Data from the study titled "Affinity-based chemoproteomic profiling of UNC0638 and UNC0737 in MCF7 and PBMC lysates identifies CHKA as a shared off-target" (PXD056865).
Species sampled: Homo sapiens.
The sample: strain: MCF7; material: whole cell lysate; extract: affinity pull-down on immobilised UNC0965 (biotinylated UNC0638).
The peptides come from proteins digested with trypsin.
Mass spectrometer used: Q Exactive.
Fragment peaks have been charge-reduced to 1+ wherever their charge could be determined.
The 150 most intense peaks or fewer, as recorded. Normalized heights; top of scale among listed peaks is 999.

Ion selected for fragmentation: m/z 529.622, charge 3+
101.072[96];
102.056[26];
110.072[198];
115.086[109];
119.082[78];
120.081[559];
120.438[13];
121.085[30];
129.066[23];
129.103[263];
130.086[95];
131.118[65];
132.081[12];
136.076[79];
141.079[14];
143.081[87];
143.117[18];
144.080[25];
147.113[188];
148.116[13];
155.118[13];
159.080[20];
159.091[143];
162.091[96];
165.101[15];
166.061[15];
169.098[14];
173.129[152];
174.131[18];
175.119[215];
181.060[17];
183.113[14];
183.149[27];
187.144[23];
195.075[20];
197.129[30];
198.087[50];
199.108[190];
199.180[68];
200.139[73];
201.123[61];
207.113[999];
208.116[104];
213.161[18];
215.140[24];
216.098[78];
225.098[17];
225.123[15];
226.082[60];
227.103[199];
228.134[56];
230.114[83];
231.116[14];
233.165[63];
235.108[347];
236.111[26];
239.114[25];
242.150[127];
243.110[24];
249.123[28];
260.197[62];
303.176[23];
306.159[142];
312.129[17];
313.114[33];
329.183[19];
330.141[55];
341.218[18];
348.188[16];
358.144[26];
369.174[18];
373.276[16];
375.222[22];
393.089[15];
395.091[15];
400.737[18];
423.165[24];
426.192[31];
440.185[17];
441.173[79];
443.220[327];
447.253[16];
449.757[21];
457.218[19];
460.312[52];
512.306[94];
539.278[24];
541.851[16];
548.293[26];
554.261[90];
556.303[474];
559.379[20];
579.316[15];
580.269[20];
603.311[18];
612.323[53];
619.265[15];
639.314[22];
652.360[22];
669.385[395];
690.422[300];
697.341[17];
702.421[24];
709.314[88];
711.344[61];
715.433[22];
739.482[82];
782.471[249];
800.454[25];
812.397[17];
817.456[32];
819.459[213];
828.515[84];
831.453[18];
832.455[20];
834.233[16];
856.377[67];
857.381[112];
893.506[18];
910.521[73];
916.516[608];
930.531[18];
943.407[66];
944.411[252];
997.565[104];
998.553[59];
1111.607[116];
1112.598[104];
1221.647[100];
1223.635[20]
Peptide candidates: {"SFIQNSQLIIHMR": 0.99}
Mods: none; Calculated mass: 1585.8399 Da; Explained intensity: 46%; Residues whose order the peaks leave open: S1-F2
Assigned peaks: 101.07 [immonium Q] | 110.07 [immonium H] | 120.08 [immonium F] | 121.09 [immonium F iso1] | 175.12 [y1] | 198.09 [int. SQ-H2O] | 207.11 [a2] | 208.12 [a2 iso1] | 216.10 [int. SQ] | 235.11 [b2] | 236.11 [b2 iso1] | 242.15 [int. IQ] | 243.11 [int. QN] | 306.16 [y2] | 312.13 [int. QNS-H2O] | 329.18 [int. SQL] | 330.14 [int. QNS] | 348.19 [b3] | 426.19 [y3-NH3] | 443.22 [y3] | 447.25 [y7-NH3++] | 539.28 [y4-NH3] | 556.30 [y4] | 652.36 [y5-NH3] | 669.39 [y5] | 782.47 [y6] | 893.51 [y7-NH3] | 910.52 [y7] | 997.57 [y8] | 1111.61 [y9] | 1221.65 [y10-H2O]